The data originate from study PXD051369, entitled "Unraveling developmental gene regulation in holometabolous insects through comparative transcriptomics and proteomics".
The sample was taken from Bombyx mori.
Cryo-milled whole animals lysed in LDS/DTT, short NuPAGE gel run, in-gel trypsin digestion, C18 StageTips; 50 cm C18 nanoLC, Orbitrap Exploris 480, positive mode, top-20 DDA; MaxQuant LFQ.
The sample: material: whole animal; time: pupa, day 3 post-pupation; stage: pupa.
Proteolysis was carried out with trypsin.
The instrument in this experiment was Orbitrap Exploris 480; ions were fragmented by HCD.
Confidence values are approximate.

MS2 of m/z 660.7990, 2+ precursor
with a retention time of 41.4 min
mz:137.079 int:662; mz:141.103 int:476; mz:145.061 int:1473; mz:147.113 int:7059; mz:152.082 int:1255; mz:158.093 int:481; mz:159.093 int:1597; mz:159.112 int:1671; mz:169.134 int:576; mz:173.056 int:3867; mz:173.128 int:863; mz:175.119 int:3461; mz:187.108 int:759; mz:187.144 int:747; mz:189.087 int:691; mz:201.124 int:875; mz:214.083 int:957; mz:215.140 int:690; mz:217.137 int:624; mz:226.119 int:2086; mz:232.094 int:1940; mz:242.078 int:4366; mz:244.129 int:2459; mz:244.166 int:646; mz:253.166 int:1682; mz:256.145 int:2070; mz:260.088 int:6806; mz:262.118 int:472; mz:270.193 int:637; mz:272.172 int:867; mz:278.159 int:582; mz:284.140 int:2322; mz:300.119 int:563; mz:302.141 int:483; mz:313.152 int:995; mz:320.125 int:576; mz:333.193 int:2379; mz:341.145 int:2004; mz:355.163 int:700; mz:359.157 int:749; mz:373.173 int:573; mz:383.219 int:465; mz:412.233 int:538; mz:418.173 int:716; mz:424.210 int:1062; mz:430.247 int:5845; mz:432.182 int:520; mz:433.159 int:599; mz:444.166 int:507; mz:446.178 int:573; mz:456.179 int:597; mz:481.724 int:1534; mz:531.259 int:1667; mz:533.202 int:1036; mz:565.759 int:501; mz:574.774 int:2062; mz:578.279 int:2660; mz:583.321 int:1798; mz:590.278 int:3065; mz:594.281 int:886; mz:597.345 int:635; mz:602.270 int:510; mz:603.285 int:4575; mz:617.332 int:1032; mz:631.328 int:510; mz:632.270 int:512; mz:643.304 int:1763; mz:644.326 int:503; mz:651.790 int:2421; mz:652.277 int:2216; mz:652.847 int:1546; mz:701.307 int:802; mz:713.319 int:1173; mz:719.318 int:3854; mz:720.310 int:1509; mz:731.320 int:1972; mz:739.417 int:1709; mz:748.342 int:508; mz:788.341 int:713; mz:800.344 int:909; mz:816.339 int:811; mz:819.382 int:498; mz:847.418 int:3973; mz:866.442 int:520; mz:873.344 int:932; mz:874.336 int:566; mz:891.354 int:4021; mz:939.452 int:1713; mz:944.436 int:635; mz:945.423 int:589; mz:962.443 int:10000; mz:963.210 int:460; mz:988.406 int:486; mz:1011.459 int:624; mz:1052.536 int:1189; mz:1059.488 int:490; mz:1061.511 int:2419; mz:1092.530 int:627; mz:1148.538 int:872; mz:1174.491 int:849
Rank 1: DGSVDKEC[+57.0215]PWK [99%]
Formula: C56H85N15O20S | Calculated mass: 1319.5816 Da | Bond coverage: 10 of 10 | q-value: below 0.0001 | Species: Bombyx mori | Precursor neutral mass: 1319.583 Da | Residues the ladder does not order: none
Peak annotations:
145.061	a(2)
147.113	y(1)
159.093	imm W
159.112	internal-SV-CO
173.056	b(2)
187.108	internal-SV
232.094	a(3)
242.078	b(3)-H2O
244.129	internal-DK
256.145	internal-PW-CO
260.088	b(3)
284.140	internal-PW
333.193	y(2)
341.145	b(4)-H2O
355.163	internal-DKE-H2O
359.157	b(4)
373.173	internal-DKE
412.233	y(3)-H2O
418.173	internal-KEC[+57.0215]
424.210	y(6)^2
430.247	y(3)
446.178	b(8)^2
481.724	y(7)^2
531.259	y(8)^2
533.202	internal-DKEC[+57.0215]
574.774	y(9)^2
590.278	y(4)
594.281	y(10)-H2O^2
603.285	y(10)^2
651.790	precursor-H2O^2
701.307	y(5)-H2O
719.318	y(5)
731.320	b(7)
847.418	y(6)
873.344	b(8)-H2O
891.354	b(8)
944.436	y(7)-H2O
945.423	y(7)-NH3
962.443	y(7)
988.406	b(9)
1061.511	y(8)
1148.538	y(9)
1174.491	b(10)